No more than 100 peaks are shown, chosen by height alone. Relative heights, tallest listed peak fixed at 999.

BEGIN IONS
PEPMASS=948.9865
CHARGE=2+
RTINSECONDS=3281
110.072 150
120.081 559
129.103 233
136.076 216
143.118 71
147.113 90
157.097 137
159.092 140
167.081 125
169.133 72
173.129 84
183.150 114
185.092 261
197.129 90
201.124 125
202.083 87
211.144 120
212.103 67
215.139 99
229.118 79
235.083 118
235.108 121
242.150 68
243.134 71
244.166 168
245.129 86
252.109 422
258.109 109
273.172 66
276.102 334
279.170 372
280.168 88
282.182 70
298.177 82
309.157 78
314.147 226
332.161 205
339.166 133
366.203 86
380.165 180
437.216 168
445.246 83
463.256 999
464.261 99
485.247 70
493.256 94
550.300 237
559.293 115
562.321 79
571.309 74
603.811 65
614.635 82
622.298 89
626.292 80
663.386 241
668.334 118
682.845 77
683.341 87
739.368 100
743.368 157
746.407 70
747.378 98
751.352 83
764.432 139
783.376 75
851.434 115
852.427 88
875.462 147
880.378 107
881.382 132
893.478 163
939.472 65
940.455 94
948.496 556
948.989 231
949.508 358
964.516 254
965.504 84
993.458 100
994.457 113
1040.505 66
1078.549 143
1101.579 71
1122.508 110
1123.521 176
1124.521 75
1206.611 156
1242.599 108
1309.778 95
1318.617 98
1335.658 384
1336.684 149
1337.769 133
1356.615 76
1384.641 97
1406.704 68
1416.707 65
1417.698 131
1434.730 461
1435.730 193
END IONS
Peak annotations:
- 279.170: y2 +FL
- 366.203: y3 +S
- 463.256: y4 +P
- 562.321: y5 +V
- 437.216: b4
- 550.300: b5 +I
- 663.386: b6 +L
- 764.432: b7 +T
- 893.478: b8 +E
- 964.516: b9 +A
- 1078.549: b10 +N
- 1206.611: b11 +Q
- 603.811: b11++
- 1335.658: b12 +E
- 668.334: b12++
- 1434.730: b13 +V
- 445.246: y4-H2O
- 875.462: b8-H2O
- 1318.617: b12-NH3
- 1416.707: b13-H2O
- 1417.698: b13-NH3
- 143.118: a2
- 948.989: parent++
- 314.147: ANQ internal
- 332.161: PSF internal
- 110.072: imm H
- 120.081: imm F
- 464.261: y4 13C
- 1435.730: b13 13C
ID: GLHEILTEANQEVPSFL
Confidence: 99%
Elemental formula: C85H133N21O28 | Error: -2.3 ppm | Share of listed intensity explained: 42% | Neutral mass: 1895.958 Da | Termini: one end was not made by the enzyme

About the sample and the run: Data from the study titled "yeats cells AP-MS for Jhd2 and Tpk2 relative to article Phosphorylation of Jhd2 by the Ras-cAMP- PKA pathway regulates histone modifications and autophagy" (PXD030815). Organism: Saccharomyces cerevisiae. Conditions of this sample: material: affinity-purified protein complexes from cell lysate; medium: YPD rich medium; time: grown to OD600 1.0; extract: anti-FLAG or IgG bead affinity purification, on-bead trypsin digest. The enzyme used for digestion was trypsin. Instrument and fragmentation method: Q Exactive HF, HCD.